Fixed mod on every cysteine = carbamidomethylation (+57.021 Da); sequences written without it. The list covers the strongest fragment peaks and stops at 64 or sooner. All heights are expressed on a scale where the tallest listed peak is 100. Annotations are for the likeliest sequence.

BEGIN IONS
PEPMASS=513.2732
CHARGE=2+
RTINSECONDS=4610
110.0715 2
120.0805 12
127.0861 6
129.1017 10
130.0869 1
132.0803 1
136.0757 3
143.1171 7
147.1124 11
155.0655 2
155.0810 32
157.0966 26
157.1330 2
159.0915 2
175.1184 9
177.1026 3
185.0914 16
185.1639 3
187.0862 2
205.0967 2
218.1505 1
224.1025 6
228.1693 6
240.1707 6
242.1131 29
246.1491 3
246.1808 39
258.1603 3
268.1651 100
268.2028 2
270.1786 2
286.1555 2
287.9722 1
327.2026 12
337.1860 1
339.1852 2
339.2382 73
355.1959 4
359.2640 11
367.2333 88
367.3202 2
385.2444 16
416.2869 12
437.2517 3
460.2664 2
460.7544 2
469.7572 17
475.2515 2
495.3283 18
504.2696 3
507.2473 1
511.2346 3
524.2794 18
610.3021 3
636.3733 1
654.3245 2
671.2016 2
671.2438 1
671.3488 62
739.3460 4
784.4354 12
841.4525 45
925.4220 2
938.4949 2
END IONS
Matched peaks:
- 175.1184: y1 +R
- 437.2517: y3 +YV
- 524.2794: y4 +S
- 671.3488: y5 +F
- 784.4354: y6 +I
- 841.4525: y7 +G
- 469.7572: y8^2+ +P
- 185.0914: b2 +SP
- 242.1131: b3 +G
- 355.1959: b4 +I
- 654.3245: y5-NH3
- 460.7544: y8-H2O^2+
- 224.1025: b3-H2O
- 337.1860: b4-H2O
- 157.0966: a2
- 327.2026: a4
- 504.2696: parent-H2O^2+
- 268.1651: internal PGI
- 120.0805: F immonium
- 136.0757: Y immonium
Match: SPGIFSYVR
Confidence in the match: 0.99
Other candidates: none close
Modifications: none
Elemental formula: C48H72N12O13
Calculated monoisotopic mass: 1024.5342 Da
Explained intensity: 49%
Backbone bonds with an ion: 7 of 8
Stretches of unproven order: Y7-V8

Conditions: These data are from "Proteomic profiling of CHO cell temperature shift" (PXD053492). Organism of origin: Cricetulus griseus. Experimental condition: strain: CHO-K1 (monoclonal antibody producing); material: cells; medium: SFM-II; treatment: 37 °C (no shift). Digestion was done with trypsin. The mass spectrometer used was Orbitrap Eclipse, with HCD as the fragmentation method.